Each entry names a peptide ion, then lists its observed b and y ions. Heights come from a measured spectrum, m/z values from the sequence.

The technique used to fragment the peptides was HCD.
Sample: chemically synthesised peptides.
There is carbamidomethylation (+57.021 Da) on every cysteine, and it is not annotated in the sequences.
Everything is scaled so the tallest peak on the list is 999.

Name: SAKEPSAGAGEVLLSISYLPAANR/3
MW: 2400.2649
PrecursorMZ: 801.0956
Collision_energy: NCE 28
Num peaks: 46
159.076 12 b2
175.119 20 y1
264.648 74 y5^2+
287.171 34 b3
289.162 29 y2
321.190 16 y6^2+
360.199 26 y3
400.201 8 b9^2+
416.214 83 b4
428.712 16 b10^2+
431.236 27 y4
446.238 2 y8^2+
493.233 104 b11^2+
502.780 7 y9^2+
513.267 15 b5
528.289 999 y5
542.767 143 b12^2+
546.296 18 y10^2+
599.309 161 b13^2+
600.299 35 b6
602.838 7 y11^2+
641.373 309 y6
655.851 111 b14^2+
659.380 8 y12^2+
671.336 25 b7
699.367 88 b15^2+
728.357 18 b8
755.909 29 b16^2+
799.425 75 b17^2+
804.436 375 y7
856.416 14 b10
880.957 18 b18^2+
891.468 654 y8
937.499 15 b19^2+
985.458 63 b11
993.536 10 y20^2+
1004.552 136 y9
1084.527 79 b12
1091.584 236 y10
1197.611 65 b13
1204.668 79 y11
1310.695 29 b14
1317.753 26 y12
1397.727 18 b15
1416.821 4 y13
1510.811 5 b16

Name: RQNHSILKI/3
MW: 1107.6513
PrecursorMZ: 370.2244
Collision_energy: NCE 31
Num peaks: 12
132.102 410 y1
260.197 234 y2
268.638 356 b4^2+
285.167 61 b2
312.154 999 b5^2+
368.696 122 b6^2+
373.281 67 y3
399.210 401 b3
536.269 164 b4
623.301 203 b5
736.385 183 b6
849.469 69 b7

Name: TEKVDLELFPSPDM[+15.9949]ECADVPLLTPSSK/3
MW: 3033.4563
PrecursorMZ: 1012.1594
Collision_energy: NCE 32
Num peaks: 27
147.113 42 y1
234.145 83 y2
321.177 83 y3
359.193 28 b3
418.230 999 y4
421.753 64 y8^2+
458.261 81 b4
519.277 373 y5
573.288 80 b5
632.361 170 y6
686.372 88 b6
736.369 19 b13^2+
745.445 23 y7
815.415 111 b7
842.498 786 y8
888.413 109 y16^2+
928.499 195 b8
941.567 133 y9
980.456 116 y18^2+
1053.990 59 y19^2+
1056.594 127 y10
1075.567 221 b9
1127.631 124 y11
1259.652 45 b11
1287.661 78 y12
1416.704 35 y13
1775.819 17 y16

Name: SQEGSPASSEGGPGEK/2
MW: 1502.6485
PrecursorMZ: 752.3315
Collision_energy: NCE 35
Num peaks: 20
147.113 19 y1
216.098 604 b2
345.140 132 b3
402.162 30 b4
430.230 162 y4
487.251 91 y5
489.194 70 b5
508.238 127 y11^2+
544.273 211 y6
586.247 18 b6
644.786 14 y14^2+
673.315 68 y7
744.316 22 b8
760.347 128 y8
847.379 215 y9
918.416 77 y10
1015.469 999 y11
1102.501 93 y12
1159.523 223 y13
1288.565 210 y14

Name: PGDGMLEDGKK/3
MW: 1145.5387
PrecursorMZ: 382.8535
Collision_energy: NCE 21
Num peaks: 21
147.113 82 y1
155.081 31 b2
166.618 85 y3^2+
224.132 112 y4^2+
270.108 190 b3
275.208 32 y2
288.653 113 y5^2+
327.130 226 b4
332.229 211 y3
345.195 220 y6^2+
410.715 19 y7^2+
439.226 68 y8^2+
447.256 715 y4
458.170 999 b5
496.740 59 y9^2+
525.250 375 y10^2+
571.254 303 b6
576.299 837 y5
689.383 219 y6
700.297 20 b7
815.324 32 b8

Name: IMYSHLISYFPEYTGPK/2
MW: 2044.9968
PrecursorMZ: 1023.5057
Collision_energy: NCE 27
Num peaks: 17
244.166 124 y2
301.187 216 y3
402.235 147 y4
632.286 244 b5
745.370 999 b6
776.396 227 y13^2+
791.393 372 y7
819.912 193 y14^2+
858.454 536 b7
901.443 141 y15^2+
901.927 162 b15^2+
938.462 214 y8
1101.525 315 y9
1188.557 909 y10
1255.618 184 b10
1301.641 700 y11
1414.725 341 y12

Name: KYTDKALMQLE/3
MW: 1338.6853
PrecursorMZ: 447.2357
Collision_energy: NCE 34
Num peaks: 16
148.060 999 y1
261.145 141 y2
292.166 56 b2
389.203 6 y3
393.213 33 b3
410.732 117 b7^2+
416.733 8 y7^2+
476.252 105 b8^2+
508.240 61 b4
540.281 46 b9^2+
596.823 7 b10^2+
636.335 33 b5
707.372 34 b6
820.456 49 b7
951.497 24 b8
1079.555 13 b9

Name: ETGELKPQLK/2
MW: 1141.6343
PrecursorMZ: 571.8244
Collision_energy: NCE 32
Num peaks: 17
147.113 445 y1
231.098 181 b2
260.197 140 y2
288.119 93 b3
363.747 69 y6^2+
417.162 110 b4
428.269 62 y7^2+
456.779 378 y8^2+
485.308 999 y4
507.303 472 y9^2+
530.246 45 b5
613.403 342 y5
726.487 287 y6
855.530 55 y7
883.452 82 b8
912.551 499 y8
996.536 70 b9

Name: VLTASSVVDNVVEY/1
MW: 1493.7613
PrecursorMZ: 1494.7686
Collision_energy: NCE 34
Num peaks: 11
213.160 895 b2
314.207 957 b3
385.245 974 b4
472.277 854 b5
509.261 999 y4
559.309 969 b6
658.377 842 b7
757.445 308 b8
872.472 438 b9
986.515 405 b10
1085.584 735 b11

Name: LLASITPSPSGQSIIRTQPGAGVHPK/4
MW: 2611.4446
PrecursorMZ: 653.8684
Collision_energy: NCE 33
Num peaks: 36
147.113 87 y1
227.175 999 b2
244.166 897 y2
298.213 233 b3
304.679 7 y6^2+
381.224 203 y3
381.716 276 y8^2+
385.245 231 b4
496.270 8 y10^2+
498.329 95 b5
537.314 80 y5
574.320 79 y11^2+
578.320 12 y17^3+
599.376 157 b6
608.352 56 y6
610.671 744 y18^3+
630.862 301 y12^2+
639.682 91 y19^3+
665.373 80 y7
672.032 222 y20^3+
687.404 215 y13^2+
696.429 8 b7
705.715 169 y21^3+
730.920 541 y14^2+
762.426 293 y8
783.461 54 b8
790.436 19 b24^3+
794.950 173 y15^2+
823.460 290 y16^2+
866.976 314 y17^2+
915.503 547 y18^2+
959.019 155 y19^2+
991.532 17 y10
1007.545 431 y20^2+
1058.069 59 y21^2+
1352.742 13 b14